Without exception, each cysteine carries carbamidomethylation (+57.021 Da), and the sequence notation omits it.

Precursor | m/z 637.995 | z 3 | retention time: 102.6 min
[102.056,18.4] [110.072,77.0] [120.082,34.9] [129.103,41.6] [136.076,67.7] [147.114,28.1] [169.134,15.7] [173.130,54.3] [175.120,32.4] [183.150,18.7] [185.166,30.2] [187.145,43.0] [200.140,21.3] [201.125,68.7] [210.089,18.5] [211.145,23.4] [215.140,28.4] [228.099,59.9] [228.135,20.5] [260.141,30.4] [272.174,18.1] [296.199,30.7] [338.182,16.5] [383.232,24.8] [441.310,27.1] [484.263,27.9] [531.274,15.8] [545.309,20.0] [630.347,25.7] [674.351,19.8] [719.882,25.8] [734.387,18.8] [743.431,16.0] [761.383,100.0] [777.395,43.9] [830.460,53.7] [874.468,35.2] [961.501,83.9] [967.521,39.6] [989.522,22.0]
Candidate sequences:
  GSTLDGVDSLHSIVQMPR, confident
PTMs: none | Calculated monoisotopic mass: 1910.9520 Da | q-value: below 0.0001 | Organism: Candida albicans | Residues the ladder does not order: G1-L4, G6-L10, Q15-M16
Ion assignments:
110.072  immonium H
175.120  y1
228.099  b3-H2O
272.174  y2
338.182  internal-SLH
484.263  y8^2
531.274  y4
630.347  y5
719.882  y13^2
743.431  y6
777.395  y14^2
830.460  y7
967.521  y8
Another precursor seems to contribute: LSISISEAEVAR/2 at m/z 637.85, with b2 201.125, y5 545.309, y6 674.351, y7 761.383, y8 874.468, y9 961.501

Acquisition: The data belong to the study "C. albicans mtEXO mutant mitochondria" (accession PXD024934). The sample was obtained from Candida albicans. Conditions of this sample: material: isolated mitochondria; extract: FASP trypsin digest. For digestion, trypsin was used. The instrument was LTQ Orbitrap Elite, and the fragmentation method was HCD.